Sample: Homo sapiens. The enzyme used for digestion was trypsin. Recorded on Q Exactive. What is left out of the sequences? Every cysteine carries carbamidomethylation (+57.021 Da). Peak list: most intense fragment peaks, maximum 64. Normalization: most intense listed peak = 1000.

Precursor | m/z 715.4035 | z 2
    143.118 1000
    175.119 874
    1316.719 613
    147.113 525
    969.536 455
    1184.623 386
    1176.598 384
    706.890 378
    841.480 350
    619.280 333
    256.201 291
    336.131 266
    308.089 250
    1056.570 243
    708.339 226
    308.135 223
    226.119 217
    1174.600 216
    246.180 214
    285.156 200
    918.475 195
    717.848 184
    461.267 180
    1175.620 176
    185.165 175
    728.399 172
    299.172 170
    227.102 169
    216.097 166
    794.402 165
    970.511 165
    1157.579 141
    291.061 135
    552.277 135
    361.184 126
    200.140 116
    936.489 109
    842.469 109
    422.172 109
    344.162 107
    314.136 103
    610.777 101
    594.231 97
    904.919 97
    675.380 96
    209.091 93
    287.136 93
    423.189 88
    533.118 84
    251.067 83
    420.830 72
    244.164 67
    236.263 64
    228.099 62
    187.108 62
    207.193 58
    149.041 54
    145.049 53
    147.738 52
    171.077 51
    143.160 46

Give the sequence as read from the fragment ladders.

The precursor, m/z 715.4035 with charge state 2+, has neutral mass 1428.792 Da.

The y series is read from the C-terminus and starts from water plus a proton (19.018):
y1 147.113: +128.095 = K
y2 246.180: +99.067 = V
y4 461.267: +215.087 = a gap, perhaps N + T, or Q + S
y? 918.475: +457.208 = an unresolved gap
y? 1174.600: +256.125 = possibly Q + Q
y? 1316.719: +142.119 = K(+14.02)
Going from the last y ion to the whole peptide (MH+): 113.08 = L/I

Reading the b ions from the N-terminus, with a proton (1.007) as the start:
b? 256.201: +255.194 = an unresolved gap
b? 728.399: +472.198 = an unresolved gap
b? 841.480: +113.081 = L/I
b? 969.536: +128.056 = Q
b? 1056.570: +87.034 = S
b? 1184.623: +128.053 = Q
Step from the last b ion to MH+ less water: 227.17 = a gap, perhaps K + V

The complement of y 918.475 lies 216.07 from b 728.399: a gap, perhaps D + T, or E + S

From these steps alone: LK(me)<256.125><216.07>LQSQVK. L stands for leucine or isoleucine, which have the same mass.

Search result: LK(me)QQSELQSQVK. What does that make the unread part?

- QQ: calculated 256.117, observed 256.125
- SE: calculated 216.075, observed 216.07
Whole peptide: calculated 1428.794 Da, measured 1428.792.

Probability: 90%
Fragment matches:
mz,ion
1316.719,y11
147.113,y1
969.536,b8
1184.623,b10
706.890,precursor-NH3 2+
841.480,b7
256.201,b2
1056.570,b9
1174.600,y10
246.180,y2
918.475,y8
461.267,y4
728.399,b6
1157.579,y10-NH3